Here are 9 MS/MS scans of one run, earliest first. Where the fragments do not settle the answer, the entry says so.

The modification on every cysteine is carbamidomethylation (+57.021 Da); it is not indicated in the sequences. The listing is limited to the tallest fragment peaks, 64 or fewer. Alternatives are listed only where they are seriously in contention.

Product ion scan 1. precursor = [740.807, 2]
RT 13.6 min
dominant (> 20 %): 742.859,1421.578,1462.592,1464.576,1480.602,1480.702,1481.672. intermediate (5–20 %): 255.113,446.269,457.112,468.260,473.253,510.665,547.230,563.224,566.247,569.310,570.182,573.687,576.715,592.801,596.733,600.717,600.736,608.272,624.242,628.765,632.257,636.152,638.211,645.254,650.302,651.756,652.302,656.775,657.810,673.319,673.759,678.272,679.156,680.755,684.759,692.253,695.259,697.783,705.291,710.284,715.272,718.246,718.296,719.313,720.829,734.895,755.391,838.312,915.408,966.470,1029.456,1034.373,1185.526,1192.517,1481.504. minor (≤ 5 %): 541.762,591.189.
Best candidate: QCYNCGETGHVR 90%
Formula: C58H89N21O21S2; Explained intensity: 21%; Bonds covered: 6 of 11; Protein: Zinc finger protein GIS2 (GIS2, P53849); Neutral mass: 1479.599 Da
Assigned peaks: 468.26 [y(4)]; 569.31 [y(5)]; 755.39 [y(7)]; 915.41 [y(8)]; 1029.46 [y(9)]; 1192.52 [y(10)]; 1480.60 [p]

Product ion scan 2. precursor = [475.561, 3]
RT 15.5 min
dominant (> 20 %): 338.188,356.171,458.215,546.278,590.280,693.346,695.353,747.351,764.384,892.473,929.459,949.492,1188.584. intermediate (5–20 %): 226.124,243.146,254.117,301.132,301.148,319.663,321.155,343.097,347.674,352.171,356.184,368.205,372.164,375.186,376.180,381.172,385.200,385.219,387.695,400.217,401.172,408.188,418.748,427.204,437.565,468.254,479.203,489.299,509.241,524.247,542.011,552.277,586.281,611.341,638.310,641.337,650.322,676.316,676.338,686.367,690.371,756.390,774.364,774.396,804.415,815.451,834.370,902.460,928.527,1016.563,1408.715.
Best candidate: M(ox)AEANKAFAHYR 90%
Formula: C62H93N19O18S; Explained intensity: 39%; Bonds covered: 4 of 11; Protein: Small ribosomal subunit protein uS7 (rpsG, P66607); Neutral mass: 1423.661 Da
Assigned peaks: 321.16 [y(2)-NH3]; 356.17 [internal FAH]; 372.16 [internal AHY]; 385.22 [internal ANKA]; 458.22 [y(3)-NH3]; 546.28 [y(4)]; 676.32 [y(5)-NH3]; 693.35 [y(5)]; 747.35 [y(6)-NH3]; 764.38 [y(6)]; 892.47 [y(7)]; 1188.58 [y(10)-H2O]

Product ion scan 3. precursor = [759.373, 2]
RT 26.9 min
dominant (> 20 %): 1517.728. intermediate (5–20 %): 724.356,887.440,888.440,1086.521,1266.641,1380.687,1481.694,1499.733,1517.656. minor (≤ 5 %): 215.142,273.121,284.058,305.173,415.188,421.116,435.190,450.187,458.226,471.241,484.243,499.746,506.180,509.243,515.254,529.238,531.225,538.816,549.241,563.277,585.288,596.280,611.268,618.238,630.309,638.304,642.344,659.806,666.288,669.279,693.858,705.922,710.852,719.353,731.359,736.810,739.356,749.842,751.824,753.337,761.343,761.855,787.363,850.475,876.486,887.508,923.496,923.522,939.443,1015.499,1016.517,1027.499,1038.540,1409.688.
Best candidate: HNDIDAIAFTGSTR 90%
Formula: C64H100N20O23; Explained intensity: 6%; Bonds covered: 5 of 13; Protein: NADP/NAD-dependent aldehyde dehydrogenase PuuC (puuC, P23883); Neutral mass: 1516.731 Da
Assigned peaks: 666.29 [b(6)]; 923.50 [y(9)]; 1038.54 [y(10)]; 1266.64 [y(12)]; 1380.69 [y(13)]

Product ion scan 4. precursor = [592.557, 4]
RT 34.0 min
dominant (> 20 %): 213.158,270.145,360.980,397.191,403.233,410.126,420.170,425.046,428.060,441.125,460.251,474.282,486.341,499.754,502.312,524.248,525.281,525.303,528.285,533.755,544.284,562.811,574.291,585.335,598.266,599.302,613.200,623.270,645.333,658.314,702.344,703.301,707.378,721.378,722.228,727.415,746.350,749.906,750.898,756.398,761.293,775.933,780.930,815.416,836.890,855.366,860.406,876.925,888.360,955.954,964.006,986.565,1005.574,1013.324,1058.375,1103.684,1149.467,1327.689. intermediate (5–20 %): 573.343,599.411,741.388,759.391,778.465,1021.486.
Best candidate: SAEHVLTMLNEHEVKFVDLR 90%
Formula: C104H167N29O32S; Explained intensity: 15%; Bonds covered: 5 of 19; Protein: Glutamine synthetase (glnA, P0A9C7); Neutral mass: 2366.199 Da
Assigned peaks: 403.23 [y(3)]; 524.25 [b(5)]; 562.81 [y(9)-H2O 2+]; 741.39 [y(12)-NH3 2+]; 746.35 [b(13) 2+]; 749.91 [y(12) 2+]; 1005.57 [y(8)]

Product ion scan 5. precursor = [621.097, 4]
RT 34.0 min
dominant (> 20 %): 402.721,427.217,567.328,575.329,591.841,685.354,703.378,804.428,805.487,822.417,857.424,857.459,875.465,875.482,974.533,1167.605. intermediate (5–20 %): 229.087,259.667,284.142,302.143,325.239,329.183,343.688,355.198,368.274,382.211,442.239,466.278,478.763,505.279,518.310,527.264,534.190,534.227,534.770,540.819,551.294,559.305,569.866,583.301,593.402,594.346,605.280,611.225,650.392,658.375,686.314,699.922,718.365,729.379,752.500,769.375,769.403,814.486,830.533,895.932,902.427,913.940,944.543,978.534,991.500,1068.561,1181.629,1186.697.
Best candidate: GAVETAEKLDAPLIVVATQGGKSAR 90%
Formula: C107H185N31O36; Explained intensity: 44%; Bonds covered: 9 of 24; Protein: Pyruvate kinase I (pykF, P0AD62); Neutral mass: 2480.359 Da
Assigned peaks: 329.18 [internal AEK]; 343.69 [y(7)-NH3 2+]; 402.72 [y(8) 2+]; 466.28 [y(14) 3+]; 478.76 [y(10)-H2O 2+]; 518.31 [y(5)]; 534.77 [b(11)-NH3 2+]; 575.33 [y(6)]; 583.30 [b(12)-NH3 2+]; 593.40 [internal PLIVVA]; 650.39 [y(13) 2+]; 703.38 [y(7)]; 769.38 [b(8)-NH3]; 804.43 [y(8)]; 857.46 [y(9)-H2O]; 875.47 [y(9)]; 974.53 [y(10)]; 1186.70 [y(12)]

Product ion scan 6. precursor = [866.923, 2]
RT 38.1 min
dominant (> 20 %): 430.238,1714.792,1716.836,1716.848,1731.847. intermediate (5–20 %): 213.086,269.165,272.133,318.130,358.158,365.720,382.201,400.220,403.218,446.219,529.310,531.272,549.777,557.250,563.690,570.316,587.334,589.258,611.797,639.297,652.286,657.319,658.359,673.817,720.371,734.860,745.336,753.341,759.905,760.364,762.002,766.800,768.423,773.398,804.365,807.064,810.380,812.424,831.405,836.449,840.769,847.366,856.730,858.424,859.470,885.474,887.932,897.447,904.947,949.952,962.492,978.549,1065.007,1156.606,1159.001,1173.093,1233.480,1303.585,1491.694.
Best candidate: AGLGMM(ox)DGVLENVPSAR 75%; alternatively AGLGM(ox)MDGVLENVPSAR 15%
Protein: Uracil phosphoribosyltransferase (upp, P0A8F2); Neutral mass: 1731.831 Da
Assigned peaks, taking the likeliest candidate: 430.24 [y(4)]; 529.31 [y(5)]; 831.41 [y(16) 2+]; 858.42 [p-NH3 2+]; 885.47 [y(8)]; 897.45 [b(10)-CH4SO]; 1156.61 [y(11)]; 1303.59 [b(13)]; 1491.69 [y(14)]

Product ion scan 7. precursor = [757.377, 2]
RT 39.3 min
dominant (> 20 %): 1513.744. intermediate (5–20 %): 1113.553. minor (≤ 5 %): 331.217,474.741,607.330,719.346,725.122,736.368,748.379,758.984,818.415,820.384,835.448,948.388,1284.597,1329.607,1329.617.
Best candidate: ALTDFMVEFERR 99%
Formula: C67H104N18O20S; Explained intensity: 92%; Bonds covered: 6 of 11; Protein: Phosphoserine aminotransferase (serC, Q8XEA7); Neutral mass: 1512.739 Da
Assigned peaks: 331.22 [y(2)]; 474.74 [y(7)-H2O 2+]; 607.33 [y(4)]; 719.35 [y(5)-NH3]; 736.37 [y(5)]; 748.38 [p-H2O 2+]; 818.42 [y(6)-NH3]; 835.45 [y(6)]; 1113.55 [y(8)]; 1329.62 [y(10)]; 1513.74 [p]

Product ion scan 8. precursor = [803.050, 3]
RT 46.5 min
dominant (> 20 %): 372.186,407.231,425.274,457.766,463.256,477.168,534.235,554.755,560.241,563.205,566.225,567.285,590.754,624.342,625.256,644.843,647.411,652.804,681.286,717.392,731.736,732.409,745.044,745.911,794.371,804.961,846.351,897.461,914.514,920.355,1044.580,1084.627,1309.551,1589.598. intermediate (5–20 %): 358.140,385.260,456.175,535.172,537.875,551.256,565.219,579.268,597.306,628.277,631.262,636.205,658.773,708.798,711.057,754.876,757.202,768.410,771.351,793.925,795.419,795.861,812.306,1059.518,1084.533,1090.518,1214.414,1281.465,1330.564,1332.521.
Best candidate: VSGGSYEYFEGM(ox)GLPELISEVK 60%; alternatively other 40%
Neutral mass: 2406.128 Da
Assigned peaks: 457.77 [y(8) 2+]; 551.26 [b(6)]; 644.84 [y(12) 2+]; 914.51 [y(8)]; 1084.63 [y(10)]

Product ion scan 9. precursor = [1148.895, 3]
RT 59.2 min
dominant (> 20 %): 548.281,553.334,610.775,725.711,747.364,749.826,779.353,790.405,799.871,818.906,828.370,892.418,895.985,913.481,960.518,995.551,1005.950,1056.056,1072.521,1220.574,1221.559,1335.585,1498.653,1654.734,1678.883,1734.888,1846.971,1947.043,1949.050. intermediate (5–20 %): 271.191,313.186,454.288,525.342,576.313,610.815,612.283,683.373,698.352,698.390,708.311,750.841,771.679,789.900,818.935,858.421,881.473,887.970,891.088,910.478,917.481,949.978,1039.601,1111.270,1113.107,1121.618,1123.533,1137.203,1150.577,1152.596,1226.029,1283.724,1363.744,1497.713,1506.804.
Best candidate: IVPAATPETLQEIADQLGVYDPCAIACEPFR 90%
Formula: C152H238N38O49S2; Explained intensity: 32%; Bonds covered: 11 of 30; Protein: D-mannonate oxidoreductase (uxuB, P39160); Neutral mass: 3443.663 Da
Assigned peaks: 525.34 [a(6)]; 548.28 [y(4)]; 553.33 [b(6)]; 610.78 [y(10) 2+]; 708.31 [y(5)]; 749.83 [y(12) 2+]; 779.35 [y(6)]; 1005.95 [y(17) 2+]; 1121.62 [b(11)]; 1335.59 [y(11)]; 1363.74 [b(13)]; 1498.65 [y(12)]; 1654.73 [y(14)]; 1947.04 [b(19)]

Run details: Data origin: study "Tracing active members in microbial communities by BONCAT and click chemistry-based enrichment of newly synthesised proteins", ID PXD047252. The study covers Saccharomyces cerevisiae and Escherichia coli str. K-12 substr. W3110. Sample details: extract: newly synthesised protein eluate (amino acid-blocked streptavidin beads). Digest: trypsin. The measurements were made on Bruker Daltonics timsTOF series.